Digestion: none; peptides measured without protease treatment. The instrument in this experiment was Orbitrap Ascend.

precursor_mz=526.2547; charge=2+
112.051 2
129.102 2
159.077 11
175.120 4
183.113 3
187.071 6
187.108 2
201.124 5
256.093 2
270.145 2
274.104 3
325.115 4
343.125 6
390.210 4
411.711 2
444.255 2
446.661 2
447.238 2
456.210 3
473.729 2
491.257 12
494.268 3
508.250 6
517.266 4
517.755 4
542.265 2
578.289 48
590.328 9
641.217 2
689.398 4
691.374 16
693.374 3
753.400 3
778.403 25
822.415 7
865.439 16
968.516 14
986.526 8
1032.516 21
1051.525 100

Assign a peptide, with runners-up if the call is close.
#1 DASSISTSQR: secure, 99%

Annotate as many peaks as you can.
y1 +R 175.12
y3 +SQ 390.21
y4 +T 491.26
y5 +S 578.29
y6 +I 691.37
y7 +S 778.40
y8 +S 865.44
b2 +DA 187.07
b3 +S 274.10
b3-H2O 256.09
b4-H2O 343.13
b5-H2O 456.21
a2 159.08
internal SI-H2O 183.11
internal SI 201.12

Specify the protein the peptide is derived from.
Zinc finger protein 813 (ZNF813, Q6ZN06), residues 170 to 179; the same sequence is also encoded elsewhere (other genes: 1).

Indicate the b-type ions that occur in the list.
b2 and b3.